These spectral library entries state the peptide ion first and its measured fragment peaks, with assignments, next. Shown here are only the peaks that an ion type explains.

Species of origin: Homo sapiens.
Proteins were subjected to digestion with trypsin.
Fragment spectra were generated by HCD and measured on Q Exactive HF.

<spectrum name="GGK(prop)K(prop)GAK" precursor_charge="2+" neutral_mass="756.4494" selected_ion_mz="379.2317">
<peak_list>
<ion Mz="84.082" abundance="1.000" assignment="immonium K-NH3"/>
<ion Mz="87.056" abundance="0.067" assignment="a2"/>
<ion Mz="101.108" abundance="0.066" assignment="immonium K"/>
<ion Mz="115.051" abundance="0.062" assignment="b2"/>
<ion Mz="129.103" abundance="0.608" assignment="y1-H2O"/>
<ion Mz="130.087" abundance="0.058" assignment="y1-NH3"/>
<ion Mz="147.113" abundance="0.124" assignment="y1"/>
<ion Mz="218.151" abundance="0.028" assignment="y2"/>
<ion Mz="242.150" abundance="0.035" assignment="b4++"/>
<ion Mz="275.172" abundance="0.134" assignment="y3"/>
<ion Mz="299.172" abundance="0.089" assignment="b3"/>
<ion Mz="313.186" abundance="0.033" assignment="int. K(prop)GA"/>
<ion Mz="322.211" abundance="0.095" assignment="y5++"/>
<ion Mz="350.722" abundance="0.092" assignment="y6++"/>
<ion Mz="370.226" abundance="0.029" assignment="p-H2O++"/>
<ion Mz="459.294" abundance="0.180" assignment="y4"/>
<ion Mz="643.415" abundance="0.028" assignment="y5"/>
</peak_list>
</spectrum>
Confidence in the match: 90%